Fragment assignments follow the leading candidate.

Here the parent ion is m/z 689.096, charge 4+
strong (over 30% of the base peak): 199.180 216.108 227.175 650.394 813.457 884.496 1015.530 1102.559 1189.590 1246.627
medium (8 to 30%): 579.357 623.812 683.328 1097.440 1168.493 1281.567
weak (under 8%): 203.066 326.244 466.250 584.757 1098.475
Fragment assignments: y4 = 579.357 | y5 +A = 650.394 | y6 +Y = 813.457 | y7 +A = 884.496 | y8 +M = 1015.530 | y9 +S = 1102.559 | y10 +S = 1189.590 | y11 +G = 1246.627 | y11 2+ = 623.812 | b2 +IL = 227.175 | b3 +V = 326.244 | a2 = 199.180 | int(DS) = 203.066
Candidate: ILVFGHQNPDSDAIGSSMAYAYLKR
Confidence in the match: 0.90
Calculated mass: 2752.3643 Da
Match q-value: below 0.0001

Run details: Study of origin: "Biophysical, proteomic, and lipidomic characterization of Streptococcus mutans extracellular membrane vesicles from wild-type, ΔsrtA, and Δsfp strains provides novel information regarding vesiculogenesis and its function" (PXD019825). The sample comes from Streptococcus mutans serotype C. Sample conditions: material: cytoplasmic membrane; medium: Terleckyj defined medium; genotype: sfp deletion. Proteins were digested with trypsin. Acquired on Q Exactive HF.